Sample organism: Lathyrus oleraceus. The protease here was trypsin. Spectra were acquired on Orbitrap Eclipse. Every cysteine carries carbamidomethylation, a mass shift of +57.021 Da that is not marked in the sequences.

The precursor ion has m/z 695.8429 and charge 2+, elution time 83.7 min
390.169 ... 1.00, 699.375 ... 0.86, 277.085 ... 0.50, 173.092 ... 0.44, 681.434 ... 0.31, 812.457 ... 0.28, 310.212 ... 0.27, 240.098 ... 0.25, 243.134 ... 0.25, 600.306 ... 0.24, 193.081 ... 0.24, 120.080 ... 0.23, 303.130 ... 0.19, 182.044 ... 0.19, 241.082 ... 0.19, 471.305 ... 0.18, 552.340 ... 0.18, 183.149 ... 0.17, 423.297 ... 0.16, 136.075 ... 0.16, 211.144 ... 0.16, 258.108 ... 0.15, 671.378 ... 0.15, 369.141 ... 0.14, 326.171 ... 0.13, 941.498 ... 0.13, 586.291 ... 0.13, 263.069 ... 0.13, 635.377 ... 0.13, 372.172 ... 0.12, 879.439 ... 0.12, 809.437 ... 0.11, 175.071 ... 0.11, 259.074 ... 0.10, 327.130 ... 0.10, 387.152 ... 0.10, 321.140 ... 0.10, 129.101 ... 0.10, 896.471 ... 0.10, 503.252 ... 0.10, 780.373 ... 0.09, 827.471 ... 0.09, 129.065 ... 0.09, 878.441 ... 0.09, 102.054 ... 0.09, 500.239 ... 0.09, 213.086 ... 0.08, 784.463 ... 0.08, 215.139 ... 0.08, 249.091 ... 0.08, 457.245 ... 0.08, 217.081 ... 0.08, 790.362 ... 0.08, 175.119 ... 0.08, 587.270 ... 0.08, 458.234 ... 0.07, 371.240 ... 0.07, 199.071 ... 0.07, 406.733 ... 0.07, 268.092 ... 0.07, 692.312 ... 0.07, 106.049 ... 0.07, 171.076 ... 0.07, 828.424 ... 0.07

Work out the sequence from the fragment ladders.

Neutral mass 1389.671 Da (precursor m/z 695.8429, 2+).

The y series goes from the C-terminus, and its starting value is water plus a proton (19.018):
y1 106.049: +87.031 = S
y2 193.081: +87.032 = S
y3 321.140: +128.059 = Q
y? 692.312: +371.172 = unidentified residues
Remaining mass between the last y ion and MH+: 698.37 = unidentified residues

b series, N-terminal residue first, counted from a proton (1.007):
b2 277.085: +276.078 = a gap consistent with E + M(+15.99)
b3 390.169: +113.084 = L/I
b5 600.306: +210.137 = a gap consistent with L/I + P
b6 699.375: +99.069 = V
b7 812.457: +113.082 = L/I
b8 941.498: +129.041 = E

Joining the ladders at b 941.498 and y 321.140: 129.05 = E

Result: [276.078]L[210.137]VLEEQSS, incomplete where a mass is shown. Leu and Ile weigh the same, so both are written L.

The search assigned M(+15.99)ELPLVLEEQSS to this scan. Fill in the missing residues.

276.078: M(+15.99)E, 276.078 by calculation
210.137: PL, 210.137 by calculation
The peptide's calculated mass is 1389.670 Da.

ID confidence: firm, 99%
Fragment matches:
390.169	b3
699.375	b6
277.085	b2
812.457	b7
310.212	int PLV
600.306	b5
193.081	y2
303.130	y3-H2O
552.340	int PLVLE
423.297	int LPLV
671.378	a6
369.141	int EEQ-H2O
326.171	b3-CH4SO
941.498	b8
635.377	b6-CH4SO
175.071	y2-H2O
259.074	b2-H2O
387.152	int EEQ
321.140	y3
102.054	imm E
213.086	b2-CH4SO
784.463	a7
249.091	a2
692.312	y6
106.049	y1